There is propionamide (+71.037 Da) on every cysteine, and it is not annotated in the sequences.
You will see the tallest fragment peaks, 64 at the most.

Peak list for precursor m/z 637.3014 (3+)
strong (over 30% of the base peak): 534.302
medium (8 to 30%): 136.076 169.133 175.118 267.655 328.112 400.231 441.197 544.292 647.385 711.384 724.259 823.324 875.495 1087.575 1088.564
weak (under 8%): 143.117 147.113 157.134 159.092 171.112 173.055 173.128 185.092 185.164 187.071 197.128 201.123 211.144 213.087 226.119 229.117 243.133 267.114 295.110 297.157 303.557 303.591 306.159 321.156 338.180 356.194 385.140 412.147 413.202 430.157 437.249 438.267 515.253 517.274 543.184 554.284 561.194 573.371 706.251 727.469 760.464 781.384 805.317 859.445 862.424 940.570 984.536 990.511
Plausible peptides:
1. DGEGAMYVPDDLLPVYR | 90%
Mods: none
Elemental formula: C85H128N20O28S
Monoisotopic mass: 1908.8928 Da
Share of listed intensity explained: 70%
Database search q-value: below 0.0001
Source protein: Pyridoxal kinase (PDXK, Q0II59)
Location: 121-137
Precursor neutral mass: 1908.882 Da
Residues the ladder does not order: D1-G2, E3-A5
Assignments: immonium Y (136.076), VP-CO internal (169.133), b2 (173.055), y1 (175.118), PD-CO internal (185.092), GE internal (187.071), VP internal (197.128), DL-CO internal (201.123), LP internal (211.144), PD internal (213.087), DL internal (229.117), MY-CO internal (267.114), y4 2+ (267.655), MY internal (295.110), y2-NH3 (321.156), PDD internal (328.112), y2 (338.180), b5-H2O (412.147), b5 (430.157), y3 (437.249), PDDL internal (441.197), y4-NH3 (517.274), y4 (534.302), b6-H2O (543.184), y9 2+ (544.292), b6 (561.194), y5 (647.385), b7-H2O (706.251), b7 (724.259), y6 (760.464), b8-H2O (805.317), b8 (823.324), y7 (875.495), y8 (990.511), y9 (1087.575)

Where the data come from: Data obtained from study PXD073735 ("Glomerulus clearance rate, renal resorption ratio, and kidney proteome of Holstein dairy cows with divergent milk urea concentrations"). The sample was sourced from Bos taurus. Conditions of this sample: strain: German Holstein; material: kidney cortex and medulla; medium: total mixed ration, 15% crude protein. The digest was prepared with trypsin. Measurements were performed with Q Exactive HF as the instrument.